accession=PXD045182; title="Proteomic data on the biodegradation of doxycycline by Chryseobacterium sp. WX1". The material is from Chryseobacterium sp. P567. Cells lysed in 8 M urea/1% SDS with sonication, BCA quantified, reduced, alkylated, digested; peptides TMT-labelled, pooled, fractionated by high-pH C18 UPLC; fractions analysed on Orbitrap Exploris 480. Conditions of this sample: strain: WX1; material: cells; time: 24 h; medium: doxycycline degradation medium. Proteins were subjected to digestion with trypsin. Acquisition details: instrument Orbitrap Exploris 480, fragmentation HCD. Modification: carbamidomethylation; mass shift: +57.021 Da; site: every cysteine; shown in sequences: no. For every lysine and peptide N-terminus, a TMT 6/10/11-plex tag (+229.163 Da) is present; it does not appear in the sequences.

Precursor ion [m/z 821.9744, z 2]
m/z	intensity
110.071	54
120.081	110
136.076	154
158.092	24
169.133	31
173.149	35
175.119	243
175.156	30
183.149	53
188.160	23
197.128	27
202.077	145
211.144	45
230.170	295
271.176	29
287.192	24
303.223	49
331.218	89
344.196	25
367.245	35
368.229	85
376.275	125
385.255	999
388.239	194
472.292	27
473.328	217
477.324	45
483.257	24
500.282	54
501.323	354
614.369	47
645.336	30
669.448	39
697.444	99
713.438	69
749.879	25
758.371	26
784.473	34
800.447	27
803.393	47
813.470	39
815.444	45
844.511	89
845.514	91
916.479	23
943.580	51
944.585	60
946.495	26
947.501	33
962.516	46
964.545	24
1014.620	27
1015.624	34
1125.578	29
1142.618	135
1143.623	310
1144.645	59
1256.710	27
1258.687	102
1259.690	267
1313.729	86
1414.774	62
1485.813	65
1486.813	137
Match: TGLPVFVAEDPLR (prob. 0.99)
Theoretical neutral mass: 1641.9293 Da | Precursor error: +3.0 ppm | Bond coverage: 10 of 12 | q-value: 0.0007
Fragment matches: {"y1 +R": 175.119, "y3 +PL": 385.255, "y4 +D": 500.282, "y8": 946.495, "y10 +PV": 1142.618, "b1 +T": 331.218, "b2 +G": 388.239, "b3 +L": 501.323, "b5 +PV": 697.444, "b6 +F": 844.511, "b7 +V": 943.580, "b8 +A": 1014.620, "b10 +ED": 1258.687, "y1-NH3": 158.092, "y2-NH3": 271.176, "y3-H2O": 367.245, "y3-NH3": 368.229, "y4-NH3": 483.257, "a1": 303.223, "a3": 473.328, "a5": 669.448, "internal PV-CO": 169.133, "internal LP-CO": 183.149, "internal PV": 197.128, "internal LP": 211.144, "internal PVF": 344.196, "imm(F)": 120.081, "cleaved tag": 230.170, "b6 M+1": 845.514, "b7 M+1": 944.585, "b8 M+1": 1015.624}